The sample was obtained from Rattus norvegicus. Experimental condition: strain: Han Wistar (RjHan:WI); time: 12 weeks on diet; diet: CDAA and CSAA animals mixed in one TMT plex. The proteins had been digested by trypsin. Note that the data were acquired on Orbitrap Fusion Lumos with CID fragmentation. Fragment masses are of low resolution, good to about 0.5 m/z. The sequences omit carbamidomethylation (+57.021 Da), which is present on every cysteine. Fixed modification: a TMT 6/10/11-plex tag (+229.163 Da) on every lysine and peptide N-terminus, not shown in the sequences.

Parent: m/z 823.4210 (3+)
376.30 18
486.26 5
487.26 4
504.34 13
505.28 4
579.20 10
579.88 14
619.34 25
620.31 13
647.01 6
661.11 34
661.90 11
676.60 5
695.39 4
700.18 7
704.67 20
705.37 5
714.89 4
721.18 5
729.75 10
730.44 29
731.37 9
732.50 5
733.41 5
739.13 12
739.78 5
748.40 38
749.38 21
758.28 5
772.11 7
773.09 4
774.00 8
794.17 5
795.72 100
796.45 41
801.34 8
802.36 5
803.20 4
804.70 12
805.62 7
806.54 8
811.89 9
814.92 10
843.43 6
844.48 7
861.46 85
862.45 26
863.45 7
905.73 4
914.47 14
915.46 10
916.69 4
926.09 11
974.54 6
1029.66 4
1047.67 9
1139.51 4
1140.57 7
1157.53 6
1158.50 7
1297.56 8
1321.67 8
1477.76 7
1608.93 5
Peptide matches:
#1 DNENVINEYSSILEDQK 99%
Intensity explained: 66%
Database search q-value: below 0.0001
Protein's organism: Rattus norvegicus
Neutral mass: 2467.241 Da
Peak identities: 376.30 (y1); 486.26 (y2-H2O); 504.34 (y2); 505.28 (y2 13C); 579.20 (b8 2+); 619.34 (y3); 620.31 (y3 13C); 661.11 (b9 2+); 695.39 (b10-H2O 2+); 704.67 (b10 2+); 730.44 (y4-H2O); 739.13 (b11-H2O 2+); 748.40 (y4); 749.38 (y4 13C); 795.72 (b12-H2O 2+); 801.34 (b5); 802.36 (b5 13C); 804.70 (b12 2+); 843.43 (y5-H2O); 844.48 (y5-NH3); 861.46 (y5); 862.45 (y5 13C); 914.47 (b6); 915.46 (b6 13C); 974.54 (y6); 1139.51 (b8-H2O); 1140.57 (b8-NH3); 1157.53 (b8)